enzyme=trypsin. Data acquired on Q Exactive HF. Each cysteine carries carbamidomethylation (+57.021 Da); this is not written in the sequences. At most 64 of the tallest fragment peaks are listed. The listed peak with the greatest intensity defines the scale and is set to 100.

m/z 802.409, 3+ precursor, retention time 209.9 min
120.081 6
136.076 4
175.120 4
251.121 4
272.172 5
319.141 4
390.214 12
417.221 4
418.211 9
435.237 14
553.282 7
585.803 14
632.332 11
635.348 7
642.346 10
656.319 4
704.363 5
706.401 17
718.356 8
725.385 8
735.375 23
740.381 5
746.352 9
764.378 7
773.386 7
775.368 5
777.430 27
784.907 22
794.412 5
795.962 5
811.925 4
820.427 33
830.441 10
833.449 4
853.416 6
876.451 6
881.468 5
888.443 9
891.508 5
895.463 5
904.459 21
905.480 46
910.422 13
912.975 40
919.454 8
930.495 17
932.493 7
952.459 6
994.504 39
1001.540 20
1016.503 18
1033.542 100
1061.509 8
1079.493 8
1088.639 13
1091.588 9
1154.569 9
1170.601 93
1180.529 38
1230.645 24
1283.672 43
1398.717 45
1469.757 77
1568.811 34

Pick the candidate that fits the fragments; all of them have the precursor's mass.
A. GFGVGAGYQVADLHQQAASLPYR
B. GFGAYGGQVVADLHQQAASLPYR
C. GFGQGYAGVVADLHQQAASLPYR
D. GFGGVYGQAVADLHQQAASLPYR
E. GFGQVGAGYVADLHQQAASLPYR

Candidate D.

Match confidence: very high
Peak annotations: 120.081 (immonium F) | 136.076 (immonium Y) | 175.120 (y1) | 319.141 (b4) | 390.214 (a5) | 417.221 (y3-H2O) | 418.211 (b5) | 435.237 (y3) | 585.803 (y10(2+)) | 635.348 (y5) | 642.346 (y11(2+)) | 706.401 (y6) | 735.375 (y13(2+)) | 777.430 (y7) | 784.907 (y14(2+)) | 811.925 (y15-NH3(2+)) | 820.427 (y15(2+)) | 888.443 (y8-NH3) | 904.459 (y17-NH3(2+)) | 905.480 (y8) | 912.975 (y17(2+)) | 994.504 (y18(2+)) | 1016.503 (y9-NH3) | 1033.542 (y9) | 1170.601 (y10) | 1283.672 (y11) | 1398.717 (y12) | 1469.757 (y13) | 1568.811 (y14)